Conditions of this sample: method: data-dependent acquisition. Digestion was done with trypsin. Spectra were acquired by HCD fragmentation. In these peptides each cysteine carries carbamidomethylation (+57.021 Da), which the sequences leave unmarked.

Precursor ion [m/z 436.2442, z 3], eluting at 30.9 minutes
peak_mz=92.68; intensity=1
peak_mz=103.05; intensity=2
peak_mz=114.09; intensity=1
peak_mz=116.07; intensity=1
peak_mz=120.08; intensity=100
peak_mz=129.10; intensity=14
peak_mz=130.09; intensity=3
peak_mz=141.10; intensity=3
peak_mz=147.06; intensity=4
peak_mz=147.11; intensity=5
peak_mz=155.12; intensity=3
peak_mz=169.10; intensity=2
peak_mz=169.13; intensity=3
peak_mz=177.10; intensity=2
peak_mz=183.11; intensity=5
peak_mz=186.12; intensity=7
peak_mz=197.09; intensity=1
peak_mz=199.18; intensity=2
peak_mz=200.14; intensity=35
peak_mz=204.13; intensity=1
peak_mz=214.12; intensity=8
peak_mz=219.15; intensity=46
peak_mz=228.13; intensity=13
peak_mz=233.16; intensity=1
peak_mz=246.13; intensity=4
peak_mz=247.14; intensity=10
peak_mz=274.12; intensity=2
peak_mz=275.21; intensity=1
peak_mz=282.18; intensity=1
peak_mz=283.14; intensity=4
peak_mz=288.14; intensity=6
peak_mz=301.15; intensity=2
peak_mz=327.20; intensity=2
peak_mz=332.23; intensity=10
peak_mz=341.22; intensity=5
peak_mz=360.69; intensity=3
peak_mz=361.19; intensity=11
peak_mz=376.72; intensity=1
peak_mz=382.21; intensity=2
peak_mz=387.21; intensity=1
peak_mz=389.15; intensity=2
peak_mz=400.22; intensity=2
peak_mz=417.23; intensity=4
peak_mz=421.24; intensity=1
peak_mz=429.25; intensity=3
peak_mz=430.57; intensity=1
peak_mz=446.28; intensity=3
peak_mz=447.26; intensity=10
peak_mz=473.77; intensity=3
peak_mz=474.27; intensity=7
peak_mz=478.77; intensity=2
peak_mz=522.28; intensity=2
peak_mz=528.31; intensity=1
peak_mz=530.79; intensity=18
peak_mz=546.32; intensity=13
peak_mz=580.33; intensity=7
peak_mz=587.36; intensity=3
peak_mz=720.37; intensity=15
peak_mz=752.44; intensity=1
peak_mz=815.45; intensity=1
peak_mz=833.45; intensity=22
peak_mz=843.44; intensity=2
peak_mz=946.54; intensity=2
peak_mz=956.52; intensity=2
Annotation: nothing assigned
Proposed sequence: no peptide assigned